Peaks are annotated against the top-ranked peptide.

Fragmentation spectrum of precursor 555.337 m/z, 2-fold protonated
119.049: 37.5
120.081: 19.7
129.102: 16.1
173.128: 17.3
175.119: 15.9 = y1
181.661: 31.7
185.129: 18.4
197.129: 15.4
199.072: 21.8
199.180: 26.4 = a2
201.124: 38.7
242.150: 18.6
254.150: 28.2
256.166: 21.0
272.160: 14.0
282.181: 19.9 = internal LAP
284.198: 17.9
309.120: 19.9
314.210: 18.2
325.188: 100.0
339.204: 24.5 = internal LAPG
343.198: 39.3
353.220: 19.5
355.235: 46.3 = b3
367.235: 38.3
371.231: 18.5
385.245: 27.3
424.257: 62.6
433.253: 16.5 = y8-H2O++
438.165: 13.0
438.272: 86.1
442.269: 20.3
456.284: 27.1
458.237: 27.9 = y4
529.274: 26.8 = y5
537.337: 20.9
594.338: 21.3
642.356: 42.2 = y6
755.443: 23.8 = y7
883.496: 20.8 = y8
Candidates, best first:
#1 LLQLLAPGER - 0.99
Modifications: none | Molecular formula: C50H88N14O14 | Intensity explained: 26% | Cleavages seen: 6 of 9 | Organism: Mycobacterium tuberculosis | Precursor neutral mass: 1108.659 Da

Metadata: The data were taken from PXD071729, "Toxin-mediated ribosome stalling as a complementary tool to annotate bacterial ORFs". The sample under study is from Mycobacterium tuberculosis H37Rv. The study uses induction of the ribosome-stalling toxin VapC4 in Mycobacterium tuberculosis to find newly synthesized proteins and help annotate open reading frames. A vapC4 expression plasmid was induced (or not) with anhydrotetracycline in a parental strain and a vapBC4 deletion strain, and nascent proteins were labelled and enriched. Proteolytic enzyme: trypsin. Instrument for these spectra: Orbitrap Eclipse.